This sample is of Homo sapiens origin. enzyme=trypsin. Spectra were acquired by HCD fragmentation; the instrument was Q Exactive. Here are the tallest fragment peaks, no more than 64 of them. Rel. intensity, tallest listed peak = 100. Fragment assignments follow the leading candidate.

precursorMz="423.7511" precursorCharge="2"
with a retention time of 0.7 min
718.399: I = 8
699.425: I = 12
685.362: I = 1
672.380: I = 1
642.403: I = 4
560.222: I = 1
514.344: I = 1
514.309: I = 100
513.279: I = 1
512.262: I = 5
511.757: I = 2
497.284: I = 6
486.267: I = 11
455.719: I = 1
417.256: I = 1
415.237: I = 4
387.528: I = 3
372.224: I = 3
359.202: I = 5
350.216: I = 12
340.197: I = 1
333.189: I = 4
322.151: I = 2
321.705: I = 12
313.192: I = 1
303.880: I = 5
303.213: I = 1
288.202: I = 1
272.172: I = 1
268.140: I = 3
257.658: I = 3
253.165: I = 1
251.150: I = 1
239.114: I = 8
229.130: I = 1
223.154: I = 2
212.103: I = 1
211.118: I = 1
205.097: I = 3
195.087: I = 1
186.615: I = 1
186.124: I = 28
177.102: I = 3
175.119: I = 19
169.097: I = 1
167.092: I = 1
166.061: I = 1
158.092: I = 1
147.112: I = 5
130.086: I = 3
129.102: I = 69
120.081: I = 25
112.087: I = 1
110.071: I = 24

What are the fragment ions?
| m/z | ion |
|---|---|
| 112.09 | imm(R-NH3) |
| 120.08 | imm(F) |
| 158.09 | y1-NH3 |
| 175.12 | y1 |
| 177.10 | a2 |
| 186.12 | GK internal |
| 205.10 | b2 |
| 212.10 | PN internal |
| 257.66 | y4++ |
| 303.21 | y2 |
| 313.19 | y5-NH3++ |
| 321.71 | y5++ |
| 333.19 | b3 |
| 340.20 | KPN internal |
| 350.22 | y6++ |
| 415.24 | parent-NH3++ |
| 417.26 | y3 |
| 497.28 | y4-NH3 |
| 514.31 | y4 |
| 642.40 | y5 |
| 672.38 | b6 |
| 699.43 | y6 |

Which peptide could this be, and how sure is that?
FGKPNKR [0.99]

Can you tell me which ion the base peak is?
The peak at m/z 514.309 is the ion y4, which here means the last 4 residues (PNKR), charge 1+.

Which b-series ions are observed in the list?
b2, b3 and b6.